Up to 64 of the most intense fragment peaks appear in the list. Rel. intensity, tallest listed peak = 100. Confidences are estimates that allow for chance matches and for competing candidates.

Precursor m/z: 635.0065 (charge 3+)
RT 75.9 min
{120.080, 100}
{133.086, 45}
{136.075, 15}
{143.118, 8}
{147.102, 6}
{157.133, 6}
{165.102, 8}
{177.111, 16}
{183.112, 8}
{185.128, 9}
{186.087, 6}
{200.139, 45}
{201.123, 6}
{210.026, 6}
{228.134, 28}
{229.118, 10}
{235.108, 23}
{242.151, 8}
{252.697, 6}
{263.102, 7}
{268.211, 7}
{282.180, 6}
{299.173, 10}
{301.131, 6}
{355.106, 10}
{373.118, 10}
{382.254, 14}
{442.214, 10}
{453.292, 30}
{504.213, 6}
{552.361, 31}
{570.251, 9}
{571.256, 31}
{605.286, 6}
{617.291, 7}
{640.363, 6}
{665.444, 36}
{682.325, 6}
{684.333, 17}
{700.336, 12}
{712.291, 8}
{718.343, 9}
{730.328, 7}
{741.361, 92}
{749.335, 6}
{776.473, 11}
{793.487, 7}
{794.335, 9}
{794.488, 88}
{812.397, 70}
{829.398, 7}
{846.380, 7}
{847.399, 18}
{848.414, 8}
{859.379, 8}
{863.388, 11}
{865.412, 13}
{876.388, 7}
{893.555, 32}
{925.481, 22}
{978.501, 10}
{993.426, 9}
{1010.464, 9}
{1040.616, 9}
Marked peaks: 120.080 = imm(F); 136.075 = imm(Y); 157.133 = internal-LA-CO; 185.128 = internal-LA; 186.087 = internal-AN; 200.139 = a2; 201.123 = internal-VE-CO; 228.134 = b2; 229.118 = internal-VE; 235.108 = internal-AY; 268.211 = y2; 299.173 = b3; 382.254 = y3; 453.292 = y4; 552.361 = y5; 617.291 = b6-NH3; 665.444 = y6; 776.473 = y7-H2O; 794.488 = y7; 863.388 = b8; 893.555 = y8; 993.426 = b9-NH3; 1010.464 = b9; 1040.616 = y9
Proposed sequence: NLATAYDNFVELVANLK(+8)
Assignment confidence: almost certain
PTMs: a heavy SILAC label on K17
Formula: C80[13C]6H135N19[15N]2O27
Matched intensity: 49%
Cleavages seen: 10 of 16
Protein: Programmed cell death 6-interacting protein (PDCD6IP, Q8WUM4)
Residues: 655-671
Organism: Homo sapiens
Precursor neutral mass: 1901.998 Da
Stretches of unproven order: N1-L2, T4-N8, L16-K17

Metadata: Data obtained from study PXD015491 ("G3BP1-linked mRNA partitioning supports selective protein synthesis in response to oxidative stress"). Species sampled: Homo sapiens. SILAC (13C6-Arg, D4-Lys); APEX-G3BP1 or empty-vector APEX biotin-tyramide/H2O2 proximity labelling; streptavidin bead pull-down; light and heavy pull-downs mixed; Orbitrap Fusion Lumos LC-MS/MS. Sample details: strain: PC-3; material: cells; extract: streptavidin pull-down of APEX-biotinylated proteins; silac mix: light empty-vector APEX control and heavy APEX-G3BP1. The proteins were cleaved with trypsin. For these measurements the instrument was Orbitrap Fusion Lumos and fragmentation was done by HCD.